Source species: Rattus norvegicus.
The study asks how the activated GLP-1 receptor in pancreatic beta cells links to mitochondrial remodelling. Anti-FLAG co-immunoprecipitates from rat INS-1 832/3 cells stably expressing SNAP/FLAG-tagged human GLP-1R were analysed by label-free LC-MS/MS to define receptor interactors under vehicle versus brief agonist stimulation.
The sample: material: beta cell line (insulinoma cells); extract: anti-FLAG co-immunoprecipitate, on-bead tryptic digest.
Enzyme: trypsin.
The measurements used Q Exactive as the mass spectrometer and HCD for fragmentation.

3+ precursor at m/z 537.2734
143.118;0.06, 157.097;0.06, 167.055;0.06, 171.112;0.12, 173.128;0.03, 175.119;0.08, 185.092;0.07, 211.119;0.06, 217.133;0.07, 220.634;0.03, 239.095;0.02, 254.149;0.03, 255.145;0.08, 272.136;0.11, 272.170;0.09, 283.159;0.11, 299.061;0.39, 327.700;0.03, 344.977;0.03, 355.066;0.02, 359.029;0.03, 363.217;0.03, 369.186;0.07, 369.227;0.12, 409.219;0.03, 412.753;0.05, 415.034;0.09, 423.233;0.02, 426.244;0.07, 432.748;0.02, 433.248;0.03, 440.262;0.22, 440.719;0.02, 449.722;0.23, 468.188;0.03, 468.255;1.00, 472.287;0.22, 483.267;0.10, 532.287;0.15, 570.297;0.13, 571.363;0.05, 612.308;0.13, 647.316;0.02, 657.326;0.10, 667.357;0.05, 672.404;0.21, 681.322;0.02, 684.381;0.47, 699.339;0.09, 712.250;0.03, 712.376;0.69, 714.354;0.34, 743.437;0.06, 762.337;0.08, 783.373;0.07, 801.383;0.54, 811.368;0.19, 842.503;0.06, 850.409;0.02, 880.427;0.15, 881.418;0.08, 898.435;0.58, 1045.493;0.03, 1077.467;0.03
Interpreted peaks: y1 175.119 | y2 272.170 | y4 426.244 | y5 483.267 | y6 570.297 | y7 657.326 | y8 714.354 | y9 801.383 | y10 898.435 | y10++ 449.722 | y11 1045.493 | b2 272.136 | b3 369.186 | b4 468.255 | b5++ 283.159 | b6 712.376 | y2-NH3 255.145 | y4-NH3 409.219 | y9-H2O 783.373 | y10-H2O 880.427 | y10-NH3 881.418 | y10-H2O++ 440.719 | y13-H2O++ 612.308 | a4 440.262 | a6 684.381 | internal PS-CO 157.097 | internal PS 185.092
Putative peptide: RDPVPFPSGSSGPGPR
Confidence in the match: confident, 99%
Mods: none
Formula: C70H108N22O22
Theoretical neutral mass: 1608.8009 Da
Precursor error: -1.5 ppm
Matched intensity: 68%
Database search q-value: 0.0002
Observed mass: 1608.798 Da
Likely co-fragmented peptide: ARPATDSFDDYPPR (3+), giving y4 532.287 | y5 647.316 | b7 699.339 | y6 762.337